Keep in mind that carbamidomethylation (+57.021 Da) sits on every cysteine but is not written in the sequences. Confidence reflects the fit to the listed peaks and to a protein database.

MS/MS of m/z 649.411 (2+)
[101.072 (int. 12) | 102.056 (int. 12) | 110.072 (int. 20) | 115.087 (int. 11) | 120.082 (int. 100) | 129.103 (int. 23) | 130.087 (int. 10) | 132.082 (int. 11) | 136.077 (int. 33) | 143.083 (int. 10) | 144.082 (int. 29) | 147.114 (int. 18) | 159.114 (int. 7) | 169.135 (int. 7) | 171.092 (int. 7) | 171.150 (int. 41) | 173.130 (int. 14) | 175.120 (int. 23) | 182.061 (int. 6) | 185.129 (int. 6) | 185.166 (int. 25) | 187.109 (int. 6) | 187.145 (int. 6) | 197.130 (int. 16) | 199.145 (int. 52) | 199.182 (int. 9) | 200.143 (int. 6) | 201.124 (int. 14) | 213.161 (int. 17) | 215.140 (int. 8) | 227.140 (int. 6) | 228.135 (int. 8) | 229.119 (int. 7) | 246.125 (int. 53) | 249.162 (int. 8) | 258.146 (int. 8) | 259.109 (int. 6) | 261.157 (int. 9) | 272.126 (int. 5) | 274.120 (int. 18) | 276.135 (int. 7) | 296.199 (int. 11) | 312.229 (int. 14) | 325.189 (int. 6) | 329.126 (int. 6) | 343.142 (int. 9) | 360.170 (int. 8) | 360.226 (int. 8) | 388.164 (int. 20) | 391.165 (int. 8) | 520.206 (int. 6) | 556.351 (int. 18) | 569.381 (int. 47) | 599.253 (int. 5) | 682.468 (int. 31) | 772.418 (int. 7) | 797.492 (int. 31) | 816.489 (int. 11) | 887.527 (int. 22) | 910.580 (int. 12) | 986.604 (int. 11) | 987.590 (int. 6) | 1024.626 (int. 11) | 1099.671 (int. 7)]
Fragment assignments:
| m/z | ion |
|---|---|
| 129.103 | y1-18 |
| 130.087 | y1-17 |
| 147.114 | y1 |
| 171.150 | a2 |
| 199.145 | b2 |
| 312.229 | b3 |
| 816.489 | y7 |
| 887.527 | y8 |
| 986.604 | y9 |
| 1099.671 | y10 |
Proposed sequence: VVIVATIDNLLK (prob. 90%)
Modified residues: none
Formula: C60H108N14O17
Monoisotopic mass: 1296.8017 Da
Intensity explained: 21%
Bonds covered: 5 of 11
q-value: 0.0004
Precursor neutral mass: 1296.807 Da

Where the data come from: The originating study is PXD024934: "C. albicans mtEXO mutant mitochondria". Sampled organism(s): Candida albicans. Recorded for this sample: material: isolated mitochondria; extract: FASP trypsin digest. The digesting enzyme was trypsin. Fragmentation by HCD; spectra measured on LTQ Orbitrap Elite.